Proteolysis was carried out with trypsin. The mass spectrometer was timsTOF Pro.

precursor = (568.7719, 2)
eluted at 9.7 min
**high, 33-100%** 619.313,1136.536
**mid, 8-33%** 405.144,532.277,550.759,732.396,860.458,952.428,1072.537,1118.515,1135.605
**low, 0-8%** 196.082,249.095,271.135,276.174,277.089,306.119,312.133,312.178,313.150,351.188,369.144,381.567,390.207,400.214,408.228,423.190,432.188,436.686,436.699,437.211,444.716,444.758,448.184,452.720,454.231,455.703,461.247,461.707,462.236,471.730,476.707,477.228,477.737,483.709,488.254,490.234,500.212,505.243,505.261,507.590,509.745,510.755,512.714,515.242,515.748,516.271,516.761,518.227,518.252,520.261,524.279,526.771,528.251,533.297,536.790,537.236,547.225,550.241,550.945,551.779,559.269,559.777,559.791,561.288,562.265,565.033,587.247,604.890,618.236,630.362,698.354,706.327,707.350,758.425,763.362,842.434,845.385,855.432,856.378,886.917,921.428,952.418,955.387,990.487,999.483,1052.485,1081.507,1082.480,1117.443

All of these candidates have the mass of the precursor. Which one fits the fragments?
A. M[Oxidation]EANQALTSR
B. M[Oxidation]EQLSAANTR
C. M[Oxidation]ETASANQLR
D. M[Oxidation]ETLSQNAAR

B, which is M[Oxidation]EQLSAANTR. Ion matches (b and y): 2 for A, 9 for B, 2 for C and 2 for D.

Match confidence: 99%
Matched peaks:
a2: 249.095
b2: 277.089
y3: 390.207
b3: 405.144
b4-CH4SO: 454.231
y4: 461.247
a4: 490.234
b4-H2O: 500.212
b4: 518.227
y5: 532.277
precursor-H2O 2+: 559.777
b5-H2O: 587.247
y6: 619.313
y7: 732.396
y8-H2O: 842.434
y8: 860.458
precursor: 1136.536